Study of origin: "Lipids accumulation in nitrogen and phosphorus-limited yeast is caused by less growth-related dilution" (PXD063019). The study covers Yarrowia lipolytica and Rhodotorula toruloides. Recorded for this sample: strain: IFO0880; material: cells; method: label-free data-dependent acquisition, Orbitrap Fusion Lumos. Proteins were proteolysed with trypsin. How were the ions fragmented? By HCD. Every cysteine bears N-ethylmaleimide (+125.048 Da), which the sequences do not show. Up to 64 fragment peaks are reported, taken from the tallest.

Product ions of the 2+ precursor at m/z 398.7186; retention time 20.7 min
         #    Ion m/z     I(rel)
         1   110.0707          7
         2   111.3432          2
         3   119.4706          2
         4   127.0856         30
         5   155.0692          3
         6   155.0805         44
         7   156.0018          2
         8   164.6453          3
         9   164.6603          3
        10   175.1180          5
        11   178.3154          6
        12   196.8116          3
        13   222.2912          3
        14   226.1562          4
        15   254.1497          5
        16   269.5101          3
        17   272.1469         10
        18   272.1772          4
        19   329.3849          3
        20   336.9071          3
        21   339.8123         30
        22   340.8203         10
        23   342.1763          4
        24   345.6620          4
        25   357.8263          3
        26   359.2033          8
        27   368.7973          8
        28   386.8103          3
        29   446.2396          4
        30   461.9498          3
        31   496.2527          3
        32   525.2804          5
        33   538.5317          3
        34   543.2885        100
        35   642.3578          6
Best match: GPVPSPSR
Confidence: confident
Elemental formula: C34H57N11O11
Calculated monoisotopic mass: 795.4239 Da
Precursor error: -1.6 ppm
Share of listed intensity explained: 66%
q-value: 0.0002
Neutral mass: 795.423 Da
Marked peaks: 175.12 -> y1+, 359.20 -> y3+, 446.24 -> y4+, 543.29 -> y5+, 272.15 -> y5++, 642.36 -> y6+, 155.08 -> b2+, 254.15 -> b3+, 342.18 -> y3-NH3+, 525.28 -> y5-H2O+, 127.09 -> a2+, 226.16 -> a3+